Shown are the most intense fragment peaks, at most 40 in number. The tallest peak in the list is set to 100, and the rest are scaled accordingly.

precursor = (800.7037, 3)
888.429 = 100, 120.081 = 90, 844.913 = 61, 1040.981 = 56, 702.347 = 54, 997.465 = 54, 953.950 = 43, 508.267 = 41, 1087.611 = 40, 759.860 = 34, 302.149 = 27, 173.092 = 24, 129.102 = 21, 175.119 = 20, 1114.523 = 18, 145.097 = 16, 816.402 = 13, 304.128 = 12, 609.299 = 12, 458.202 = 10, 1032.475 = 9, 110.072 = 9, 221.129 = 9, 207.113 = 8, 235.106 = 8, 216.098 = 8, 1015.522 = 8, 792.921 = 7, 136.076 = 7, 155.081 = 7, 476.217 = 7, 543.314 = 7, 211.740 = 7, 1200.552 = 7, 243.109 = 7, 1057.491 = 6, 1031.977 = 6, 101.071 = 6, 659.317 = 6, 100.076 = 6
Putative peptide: ATFSSMSGLDSVSDSGEGRGSPLR
Match probability: 99%
Calculated mass: 2399.1023 Da | Error: -5.4 ppm | Cleavages seen: 12 of 23 | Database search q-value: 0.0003 | Protein match: LIM domain only 7 (Lmo7, A0AAQ4VMW3) | Neutral mass: 2399.089 Da
Assignments:
- y1 +R, 175.119
- y10, 1015.522
- y10²⁺, 508.267
- y12²⁺ +SD, 609.299
- y14²⁺ +SV, 702.347
- y15²⁺ +D, 759.860
- y16²⁺ +L, 816.402
- y17²⁺ +G, 844.913
- y18²⁺ +S, 888.429
- y19²⁺ +M, 953.950
- y20²⁺ +S, 997.465
- y21²⁺ +S, 1040.981
- y22²⁺ +F, 1114.523
- b2 +AT, 173.092
- y12-NH3, 1200.552
- y21-H2O²⁺, 1031.977
- y21-NH3²⁺, 1032.475
- b2-H2O, 155.081
- b3-H2O, 302.149
- b5-H2O, 476.217
- a2, 145.097
- internal FS-CO, 207.113
- internal FS, 235.106
- immonium F, 120.081

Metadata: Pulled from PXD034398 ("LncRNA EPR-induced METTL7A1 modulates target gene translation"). The material is from Mus musculus. Enzymatic digestion was performed using trypsin. The mass spectrometer used for acquisition was Q Exactive.